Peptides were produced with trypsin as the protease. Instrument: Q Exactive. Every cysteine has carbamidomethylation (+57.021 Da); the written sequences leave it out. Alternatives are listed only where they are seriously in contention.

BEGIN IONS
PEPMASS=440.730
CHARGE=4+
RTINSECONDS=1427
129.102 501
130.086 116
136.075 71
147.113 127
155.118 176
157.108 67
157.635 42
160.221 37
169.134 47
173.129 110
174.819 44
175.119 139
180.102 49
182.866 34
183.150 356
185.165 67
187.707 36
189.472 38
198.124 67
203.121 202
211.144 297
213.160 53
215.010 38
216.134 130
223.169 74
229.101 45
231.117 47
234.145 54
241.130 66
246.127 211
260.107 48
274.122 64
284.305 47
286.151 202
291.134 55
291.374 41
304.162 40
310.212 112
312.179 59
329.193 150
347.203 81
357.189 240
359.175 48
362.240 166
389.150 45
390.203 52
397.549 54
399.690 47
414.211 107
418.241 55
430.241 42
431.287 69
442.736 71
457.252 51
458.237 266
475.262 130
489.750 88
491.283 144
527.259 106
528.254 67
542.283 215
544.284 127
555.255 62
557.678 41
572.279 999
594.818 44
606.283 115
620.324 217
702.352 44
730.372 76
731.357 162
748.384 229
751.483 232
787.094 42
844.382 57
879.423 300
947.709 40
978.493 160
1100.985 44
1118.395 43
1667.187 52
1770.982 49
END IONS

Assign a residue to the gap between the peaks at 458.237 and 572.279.
Peak-to-peak difference 114.042; matches asparagine (N), residue mass 114.043.

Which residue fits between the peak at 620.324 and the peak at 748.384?
Taking the difference yields 128.060, in agreement with glutamine (Q), residue mass 128.059.

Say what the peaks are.
129.102 y1-H2O+; 130.086 y1-NH3+; 147.113 y1+; 183.150 internal PL-CO; 185.165 internal LV-CO; 198.124 internal SK-H2O; 203.121 internal VM-CO; 211.144 internal PL; 213.160 internal LV; 216.134 internal SK; 231.117 internal VM; 260.107 internal MQ; 286.151 b2+; 310.212 internal PLV; 329.193 a3+; 357.189 b3+; 359.175 internal VMQ; 362.240 y3+; 389.150 internal MQE; 430.241 a4+; 458.237 b4+; 489.750 y8++; 491.283 y4+; 544.284 a5+; 555.255 b5-NH3+; 572.279 b5+; 594.818 y10++; 620.324 y5+; 730.372 y6-H2O+; 731.357 y6-NH3+; 748.384 y6+; 879.423 y7+; 978.493 y8+

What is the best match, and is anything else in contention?
1. REATNPLVMQEESKK - 0.98

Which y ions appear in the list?
y1, y3, y4, y5, y6, y7, y8 and y10.